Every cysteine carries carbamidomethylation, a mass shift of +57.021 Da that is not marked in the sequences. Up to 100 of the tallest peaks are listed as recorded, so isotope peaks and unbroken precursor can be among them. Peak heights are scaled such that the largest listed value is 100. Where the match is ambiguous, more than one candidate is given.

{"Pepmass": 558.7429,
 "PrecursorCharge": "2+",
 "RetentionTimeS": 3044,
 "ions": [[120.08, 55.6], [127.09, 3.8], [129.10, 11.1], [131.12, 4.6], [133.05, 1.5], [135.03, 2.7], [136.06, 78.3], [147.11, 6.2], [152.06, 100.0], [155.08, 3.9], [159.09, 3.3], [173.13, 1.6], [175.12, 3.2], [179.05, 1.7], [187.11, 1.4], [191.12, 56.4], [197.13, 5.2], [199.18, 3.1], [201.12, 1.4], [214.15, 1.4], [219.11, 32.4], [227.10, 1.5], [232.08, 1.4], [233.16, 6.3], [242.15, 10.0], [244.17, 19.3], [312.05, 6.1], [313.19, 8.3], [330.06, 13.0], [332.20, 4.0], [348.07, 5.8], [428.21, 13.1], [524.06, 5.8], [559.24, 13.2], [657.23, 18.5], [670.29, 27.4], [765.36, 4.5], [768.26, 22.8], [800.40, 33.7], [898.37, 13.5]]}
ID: AFLQMDS[+79.9663]PK (0.99)
Theoretical neutral mass: 1115.4722 Da; Error: -0.9 ppm; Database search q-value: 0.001; From protein: Serine/threonine-protein kinase Sgk3 (SGK3, Q96BR1); Position in protein: 115-123; Species: Homo sapiens; Neutral mass: 1115.471 Da; Order not fixed by the main ion series: A1-F2, M5-S7
Peaks accounted for: 147.11 = y1, 244.17 = y2, 657.23 = y5, 898.37 = y7, 219.11 = b2, 332.20 = b3, 129.10 = y1-H2O, 313.19 = y3-H3PO4, 428.21 = y4-H3PO4, 768.26 = y6-NH3, 800.40 = y7-H3PO4, 191.12 = a2, 214.15 = int LQ-CO, 242.15 = int LQ, 120.08 = F immonium

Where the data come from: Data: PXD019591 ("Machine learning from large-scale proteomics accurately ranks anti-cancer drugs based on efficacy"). The sample was sourced from Homo sapiens. Conditions of this sample: material: cancer cell line. Cleaved with trypsin. Instrument: Q Exactive Plus.